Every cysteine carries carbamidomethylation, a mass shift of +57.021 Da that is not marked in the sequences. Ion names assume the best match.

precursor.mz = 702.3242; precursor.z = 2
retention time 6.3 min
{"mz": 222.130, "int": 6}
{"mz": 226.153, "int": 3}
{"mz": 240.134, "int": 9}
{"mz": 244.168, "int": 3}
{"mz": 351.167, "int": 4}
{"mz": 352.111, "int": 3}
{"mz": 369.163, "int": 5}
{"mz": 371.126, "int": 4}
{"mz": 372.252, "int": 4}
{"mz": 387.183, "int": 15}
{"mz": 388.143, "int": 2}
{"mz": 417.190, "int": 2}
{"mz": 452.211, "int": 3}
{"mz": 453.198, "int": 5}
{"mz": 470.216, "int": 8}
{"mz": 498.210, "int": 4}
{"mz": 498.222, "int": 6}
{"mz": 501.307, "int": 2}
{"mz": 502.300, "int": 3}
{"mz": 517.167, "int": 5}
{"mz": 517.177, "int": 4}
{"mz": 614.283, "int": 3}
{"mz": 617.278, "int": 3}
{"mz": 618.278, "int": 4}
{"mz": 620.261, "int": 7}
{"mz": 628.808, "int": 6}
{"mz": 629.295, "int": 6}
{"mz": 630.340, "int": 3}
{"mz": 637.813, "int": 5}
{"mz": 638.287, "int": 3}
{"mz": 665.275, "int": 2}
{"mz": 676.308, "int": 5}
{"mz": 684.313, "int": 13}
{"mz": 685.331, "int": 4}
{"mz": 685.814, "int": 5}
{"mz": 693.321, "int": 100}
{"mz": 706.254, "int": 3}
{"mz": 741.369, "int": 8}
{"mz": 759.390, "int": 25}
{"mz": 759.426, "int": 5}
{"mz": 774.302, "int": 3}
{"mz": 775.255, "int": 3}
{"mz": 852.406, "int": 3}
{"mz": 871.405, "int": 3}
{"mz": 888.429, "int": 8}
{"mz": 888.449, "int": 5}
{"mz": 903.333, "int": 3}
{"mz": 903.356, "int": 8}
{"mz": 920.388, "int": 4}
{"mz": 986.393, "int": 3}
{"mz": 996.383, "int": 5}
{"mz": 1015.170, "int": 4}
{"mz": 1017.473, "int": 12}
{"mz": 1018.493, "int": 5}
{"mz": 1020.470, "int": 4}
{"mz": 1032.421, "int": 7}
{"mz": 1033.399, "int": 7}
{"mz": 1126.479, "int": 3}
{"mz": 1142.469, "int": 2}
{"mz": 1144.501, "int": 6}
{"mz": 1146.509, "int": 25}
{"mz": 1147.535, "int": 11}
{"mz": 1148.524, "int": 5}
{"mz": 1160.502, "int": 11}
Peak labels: 244.168 = y2 +PK, 501.307 = y4 +EK, 630.340 = y5 +E, 759.390 = y6 +E, 888.429 = y7 +E, 1017.473 = y8 +E, 1146.509 = y9 +E, 637.813 = y10++ +K, 387.183 = b3 +EKE, 774.302 = b6 +EEE, 903.356 = b7 +E, 1032.421 = b8 +E, 1160.502 = b9 +K, 226.153 = y2-H2O, 741.369 = y6-H2O, 871.405 = y7-NH3, 628.808 = y10-H2O++, 629.295 = y10-NH3++, 240.134 = b2-H2O, 498.222 = b4-H2O, 1142.469 = b9-H2O, 620.261 = b10-H2O++, 693.321 = precursor-H2O++, 517.177 = internal EEEE
Candidates:
1) EKEEEEEEKPK (very strong, 99%)
Modified residues: none | Error: -8.9 ppm | Matched intensity: 61% | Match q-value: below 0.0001 | Source protein: Caldesmon (CALD1, Q05682) | Location: 189-199 | Neutral mass: 1402.634 Da

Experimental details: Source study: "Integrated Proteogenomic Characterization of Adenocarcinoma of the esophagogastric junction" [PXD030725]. Source species: Homo sapiens. Experimental condition: material: esophagogastric junction tissue. Proteolysis was carried out with trypsin. MS instrument: autoflex.